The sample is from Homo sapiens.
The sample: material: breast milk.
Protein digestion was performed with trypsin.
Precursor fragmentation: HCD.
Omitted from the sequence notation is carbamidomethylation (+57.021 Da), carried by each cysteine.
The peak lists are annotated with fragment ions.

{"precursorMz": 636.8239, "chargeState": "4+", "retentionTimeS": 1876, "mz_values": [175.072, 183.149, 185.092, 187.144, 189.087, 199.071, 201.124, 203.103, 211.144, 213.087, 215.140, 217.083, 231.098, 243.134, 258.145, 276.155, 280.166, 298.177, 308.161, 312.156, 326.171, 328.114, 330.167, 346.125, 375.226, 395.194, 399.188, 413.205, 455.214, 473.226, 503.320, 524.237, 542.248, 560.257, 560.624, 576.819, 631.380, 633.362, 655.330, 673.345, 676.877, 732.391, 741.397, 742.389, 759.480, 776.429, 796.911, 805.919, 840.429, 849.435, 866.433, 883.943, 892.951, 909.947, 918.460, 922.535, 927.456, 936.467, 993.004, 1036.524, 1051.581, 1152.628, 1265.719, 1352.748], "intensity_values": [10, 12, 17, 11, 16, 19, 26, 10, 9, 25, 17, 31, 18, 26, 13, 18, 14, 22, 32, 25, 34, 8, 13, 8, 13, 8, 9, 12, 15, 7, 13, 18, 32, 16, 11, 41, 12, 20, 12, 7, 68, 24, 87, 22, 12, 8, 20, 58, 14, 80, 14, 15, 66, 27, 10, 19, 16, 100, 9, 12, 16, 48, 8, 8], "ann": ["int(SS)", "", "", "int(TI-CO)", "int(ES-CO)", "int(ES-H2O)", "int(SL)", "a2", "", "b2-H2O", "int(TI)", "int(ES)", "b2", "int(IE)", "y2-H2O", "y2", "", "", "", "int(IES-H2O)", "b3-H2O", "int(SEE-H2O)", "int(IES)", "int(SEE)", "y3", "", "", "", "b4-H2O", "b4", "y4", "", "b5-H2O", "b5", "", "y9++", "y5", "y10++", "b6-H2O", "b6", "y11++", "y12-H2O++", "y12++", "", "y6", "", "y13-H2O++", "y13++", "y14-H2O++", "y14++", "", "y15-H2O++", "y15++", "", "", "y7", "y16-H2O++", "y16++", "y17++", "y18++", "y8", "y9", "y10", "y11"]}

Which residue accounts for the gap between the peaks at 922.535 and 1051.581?
Peak-to-peak difference 129.046; matches glutamate (E), residue mass 129.043.

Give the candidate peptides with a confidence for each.
1) ETIESLSSSEESITEYKQKVEK | 99%

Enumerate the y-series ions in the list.
y2, y3, y4, y5, y6, y7, y8, y9, y10, y11, y12, y13, y14, y15, y16, y17 and y18.

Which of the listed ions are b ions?
b2, b4, b5 and b6.

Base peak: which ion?
Ion: y16++. m/z: 936.467. Corresponds to the last 16 residues (SSSEESITEYKQKVEK), charge 2+.

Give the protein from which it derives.
Beta-casein (CSN2, P05814), residues 17 to 38.